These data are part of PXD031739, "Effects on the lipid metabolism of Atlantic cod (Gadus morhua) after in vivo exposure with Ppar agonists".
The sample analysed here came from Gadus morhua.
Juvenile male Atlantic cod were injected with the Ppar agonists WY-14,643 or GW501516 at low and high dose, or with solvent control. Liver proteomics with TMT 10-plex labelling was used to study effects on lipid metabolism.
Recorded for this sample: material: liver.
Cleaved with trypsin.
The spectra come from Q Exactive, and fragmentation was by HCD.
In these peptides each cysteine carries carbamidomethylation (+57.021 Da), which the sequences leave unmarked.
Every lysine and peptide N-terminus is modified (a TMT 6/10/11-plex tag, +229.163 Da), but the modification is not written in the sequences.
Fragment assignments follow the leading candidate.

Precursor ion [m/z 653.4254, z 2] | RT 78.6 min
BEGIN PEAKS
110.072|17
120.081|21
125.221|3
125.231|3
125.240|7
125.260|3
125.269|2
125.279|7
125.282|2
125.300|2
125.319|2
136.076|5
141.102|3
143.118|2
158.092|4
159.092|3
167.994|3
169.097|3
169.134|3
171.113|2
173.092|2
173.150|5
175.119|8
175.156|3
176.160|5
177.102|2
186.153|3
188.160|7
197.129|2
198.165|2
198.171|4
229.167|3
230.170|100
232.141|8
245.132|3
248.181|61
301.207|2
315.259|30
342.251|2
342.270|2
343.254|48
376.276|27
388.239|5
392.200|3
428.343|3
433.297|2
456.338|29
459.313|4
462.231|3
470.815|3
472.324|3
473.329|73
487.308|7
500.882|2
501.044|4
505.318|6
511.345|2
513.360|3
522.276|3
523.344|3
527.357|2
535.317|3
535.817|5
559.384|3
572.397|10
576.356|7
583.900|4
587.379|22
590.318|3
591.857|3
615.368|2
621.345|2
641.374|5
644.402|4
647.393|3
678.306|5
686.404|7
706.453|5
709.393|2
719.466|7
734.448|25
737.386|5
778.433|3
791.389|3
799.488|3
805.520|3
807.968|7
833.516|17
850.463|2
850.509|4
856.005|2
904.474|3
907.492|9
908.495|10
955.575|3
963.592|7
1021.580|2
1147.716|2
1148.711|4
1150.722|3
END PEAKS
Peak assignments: imm(F) = 120.081, int. VP-28 = 169.134, int. VP = 197.129, whole tag = 230.170, int. LM = 245.132, a_1 = 315.259, b_1 = 343.254, y_1 = 376.276, int. LMF = 392.200, a_2 = 428.343, b_2 = 456.338, y_2 = 473.329, a_3 = 559.384, y_3 = 572.397, b_3 = 587.379, a_4 = 706.453, y_4 = 719.466, b_4 = 734.448, a_5 = 805.520, b_5 = 833.516, y_5 = 850.509, y_6 = 963.592
Shortlist:
- ILMFVPK - firm
Mods: only the fixed ones | Chemical formula: C58[13C]8H110N10[15N]2O12S | Calculated mass: 1304.8296 Da | Error: +5.1 ppm | Intensity explained: 55% | Bond coverage: 6 of 6 | Neutral mass: 1304.836 Da | Termini: one end was not made by the enzyme | Order not shown by the fragments: none